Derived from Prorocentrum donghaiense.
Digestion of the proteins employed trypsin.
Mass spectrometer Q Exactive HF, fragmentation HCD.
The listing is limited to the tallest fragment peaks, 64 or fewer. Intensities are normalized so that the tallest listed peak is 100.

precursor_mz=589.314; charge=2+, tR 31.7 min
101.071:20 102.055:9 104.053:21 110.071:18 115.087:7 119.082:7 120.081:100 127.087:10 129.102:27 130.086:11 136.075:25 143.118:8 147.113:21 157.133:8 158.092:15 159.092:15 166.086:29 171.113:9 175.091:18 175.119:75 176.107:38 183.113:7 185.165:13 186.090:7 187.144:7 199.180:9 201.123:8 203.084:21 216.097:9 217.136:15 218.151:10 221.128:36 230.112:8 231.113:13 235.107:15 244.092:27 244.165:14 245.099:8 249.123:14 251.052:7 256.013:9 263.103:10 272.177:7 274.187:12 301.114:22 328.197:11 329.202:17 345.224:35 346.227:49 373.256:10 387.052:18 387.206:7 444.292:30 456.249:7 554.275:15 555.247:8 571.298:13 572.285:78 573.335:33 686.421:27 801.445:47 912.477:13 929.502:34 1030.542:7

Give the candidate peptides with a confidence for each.
FTQDLEAVVR
ID confidence: almost certain, 99%
Not ruled out: none

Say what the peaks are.
120.081 Imm-F; 175.119 y(1); 801.445 y(7); 221.128 a(2); 929.502 y(8); 573.335 y(5); 444.292 y(4); 686.421 y(6); 101.071 Imm-Q; 158.092 y(1)-NH3; 249.123 b(2); 231.113 b(2)-H2O; 912.477 y(8)-NH3; 274.187 y(2); 373.256 y(3); 102.055 Imm-E; 1030.542 y(9); 456.249 y(8)-H2O(2+)

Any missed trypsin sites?
Count: 0.